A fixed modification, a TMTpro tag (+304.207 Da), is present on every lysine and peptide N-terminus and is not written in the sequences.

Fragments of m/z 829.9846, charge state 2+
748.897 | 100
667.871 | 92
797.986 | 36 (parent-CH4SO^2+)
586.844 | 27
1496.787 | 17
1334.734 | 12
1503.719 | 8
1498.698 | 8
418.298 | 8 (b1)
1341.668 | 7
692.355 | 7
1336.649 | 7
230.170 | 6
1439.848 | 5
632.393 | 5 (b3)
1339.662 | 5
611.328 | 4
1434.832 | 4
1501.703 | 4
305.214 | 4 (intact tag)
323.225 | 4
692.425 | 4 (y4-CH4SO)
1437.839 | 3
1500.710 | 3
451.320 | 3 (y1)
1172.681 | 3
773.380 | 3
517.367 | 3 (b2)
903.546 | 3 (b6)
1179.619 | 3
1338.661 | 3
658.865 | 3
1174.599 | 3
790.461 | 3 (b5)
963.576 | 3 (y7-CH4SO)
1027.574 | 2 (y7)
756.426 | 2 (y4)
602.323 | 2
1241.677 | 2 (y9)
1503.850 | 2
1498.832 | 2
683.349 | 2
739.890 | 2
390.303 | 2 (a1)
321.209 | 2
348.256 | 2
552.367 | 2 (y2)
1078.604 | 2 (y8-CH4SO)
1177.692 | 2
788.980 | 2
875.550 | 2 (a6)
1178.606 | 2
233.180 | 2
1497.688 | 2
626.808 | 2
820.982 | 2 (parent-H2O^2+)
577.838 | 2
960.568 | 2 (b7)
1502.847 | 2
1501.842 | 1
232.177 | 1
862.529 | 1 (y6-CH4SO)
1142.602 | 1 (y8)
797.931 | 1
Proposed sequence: LVDTGIGM(ox)TK - 65%; else IVDTGIGM(ox)TK - 25%
I/L variants: identical fragment masses.
Neutral mass: 1657.955 Da

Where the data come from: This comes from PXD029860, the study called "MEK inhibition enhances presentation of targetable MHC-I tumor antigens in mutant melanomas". The origin of the sample is Homo sapiens. Sample conditions: strain: SK-MEL-28; material: melanoma cells. Peptides were generated by digestion with trypsin. Fragment spectra were generated by HCD and measured on Orbitrap Exploris 480.